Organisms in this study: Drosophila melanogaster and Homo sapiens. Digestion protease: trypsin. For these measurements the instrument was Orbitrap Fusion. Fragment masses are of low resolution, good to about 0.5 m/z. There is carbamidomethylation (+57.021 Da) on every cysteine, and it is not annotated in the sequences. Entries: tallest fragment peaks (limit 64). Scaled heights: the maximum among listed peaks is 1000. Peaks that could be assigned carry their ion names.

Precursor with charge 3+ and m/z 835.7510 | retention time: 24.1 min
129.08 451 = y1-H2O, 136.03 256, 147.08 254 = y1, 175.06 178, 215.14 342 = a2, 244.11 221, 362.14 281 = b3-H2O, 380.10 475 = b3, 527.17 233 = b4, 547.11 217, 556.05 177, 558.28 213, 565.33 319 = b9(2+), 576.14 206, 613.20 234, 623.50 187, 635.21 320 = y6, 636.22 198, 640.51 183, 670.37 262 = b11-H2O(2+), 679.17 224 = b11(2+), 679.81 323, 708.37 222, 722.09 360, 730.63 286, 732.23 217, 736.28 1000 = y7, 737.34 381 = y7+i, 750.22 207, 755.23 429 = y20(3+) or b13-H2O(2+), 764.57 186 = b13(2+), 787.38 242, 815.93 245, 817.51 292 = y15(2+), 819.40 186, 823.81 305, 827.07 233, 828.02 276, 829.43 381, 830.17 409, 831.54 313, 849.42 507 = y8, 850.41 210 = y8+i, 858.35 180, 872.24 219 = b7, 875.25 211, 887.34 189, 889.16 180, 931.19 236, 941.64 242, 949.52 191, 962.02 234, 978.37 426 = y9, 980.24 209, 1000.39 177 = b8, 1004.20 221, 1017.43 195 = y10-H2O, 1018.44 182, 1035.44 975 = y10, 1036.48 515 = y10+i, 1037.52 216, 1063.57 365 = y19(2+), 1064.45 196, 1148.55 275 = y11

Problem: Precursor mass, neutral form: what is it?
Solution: By the relation M = (m/z − 1.00728) × 3, M is 2504.231 Da.

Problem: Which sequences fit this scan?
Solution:
1. ELHFTEDKEIDLGEITSTNSVK, 99%

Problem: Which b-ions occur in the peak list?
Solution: b3, b4, b7, b8, b9, b11 and b13.

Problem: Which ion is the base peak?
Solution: Peak m/z 736.28 -> y7: the last 7 residues (TSTNSVK), charge 1+.